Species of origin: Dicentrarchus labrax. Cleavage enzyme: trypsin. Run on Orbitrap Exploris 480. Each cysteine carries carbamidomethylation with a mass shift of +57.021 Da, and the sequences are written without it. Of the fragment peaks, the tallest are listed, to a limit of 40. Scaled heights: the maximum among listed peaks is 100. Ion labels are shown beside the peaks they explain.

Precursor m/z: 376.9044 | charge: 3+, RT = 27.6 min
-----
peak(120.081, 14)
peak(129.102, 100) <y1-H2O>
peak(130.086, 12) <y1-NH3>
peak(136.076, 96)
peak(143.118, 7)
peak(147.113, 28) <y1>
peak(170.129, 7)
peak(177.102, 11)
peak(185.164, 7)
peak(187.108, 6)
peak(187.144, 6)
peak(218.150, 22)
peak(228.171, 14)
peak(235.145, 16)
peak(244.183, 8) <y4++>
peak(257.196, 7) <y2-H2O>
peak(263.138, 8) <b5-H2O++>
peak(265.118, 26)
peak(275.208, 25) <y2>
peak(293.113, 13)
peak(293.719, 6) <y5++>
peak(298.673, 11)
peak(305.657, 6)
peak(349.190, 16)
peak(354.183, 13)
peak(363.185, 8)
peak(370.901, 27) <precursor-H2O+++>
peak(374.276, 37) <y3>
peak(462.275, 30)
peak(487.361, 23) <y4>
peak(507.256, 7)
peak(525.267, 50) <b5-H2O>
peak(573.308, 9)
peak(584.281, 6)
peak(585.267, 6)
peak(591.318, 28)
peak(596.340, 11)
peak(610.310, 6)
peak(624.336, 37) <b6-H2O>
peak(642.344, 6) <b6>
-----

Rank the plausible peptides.
EGLKDVLVKK - near certain

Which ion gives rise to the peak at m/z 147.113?
The peak at m/z 147.113 is the ion y1, which here means the last residue (K), charge 1+.

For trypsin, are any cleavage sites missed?
2: after K4 and K9.

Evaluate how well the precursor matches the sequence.
Theoretical m/z = 376.9044, thus error = 0.0 ppm.

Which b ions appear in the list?
b6.